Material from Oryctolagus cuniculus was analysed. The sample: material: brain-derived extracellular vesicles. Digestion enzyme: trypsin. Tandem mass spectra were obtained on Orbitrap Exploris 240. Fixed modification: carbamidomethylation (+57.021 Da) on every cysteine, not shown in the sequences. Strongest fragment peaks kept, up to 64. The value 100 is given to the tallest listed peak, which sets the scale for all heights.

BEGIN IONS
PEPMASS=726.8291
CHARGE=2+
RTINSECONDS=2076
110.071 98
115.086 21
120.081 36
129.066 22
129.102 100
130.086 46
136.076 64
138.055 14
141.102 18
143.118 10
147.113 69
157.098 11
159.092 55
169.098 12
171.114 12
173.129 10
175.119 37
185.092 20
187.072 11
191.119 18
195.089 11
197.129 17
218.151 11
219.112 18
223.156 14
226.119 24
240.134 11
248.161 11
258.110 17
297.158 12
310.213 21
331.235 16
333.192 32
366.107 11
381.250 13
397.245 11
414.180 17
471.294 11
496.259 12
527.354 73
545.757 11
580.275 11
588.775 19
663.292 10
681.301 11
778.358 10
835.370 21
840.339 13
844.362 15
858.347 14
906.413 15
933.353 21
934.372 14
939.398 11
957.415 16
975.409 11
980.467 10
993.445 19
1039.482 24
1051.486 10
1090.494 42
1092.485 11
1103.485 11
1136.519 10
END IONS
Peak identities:
- 175.119: y1
- 778.358: y7
- 835.370: y8
- 906.413: y9
- 993.445: y10
- 1090.494: y11
- 545.757: y11^2
- 219.112: b2
- 1092.485: b12
- 191.119: a2
- 120.081: imm F
Call: AFGSPSAGGCISEGR (99%)
Mods: only the fixed ones; Formula: C59H93N19O22S; Monoisotopic mass: 1451.6463 Da; Error: -1.8 ppm; Bonds covered: 8 of 14; Protein: protein-ribulosamine 3-kinase (FN3K, G1SV41); Position in protein: 16-30; Species: Oryctolagus cuniculus; Measured neutral mass: 1451.644 Da; Order not fixed by the main ion series: A1-F2, G3-S4, G9-S12, E13-G14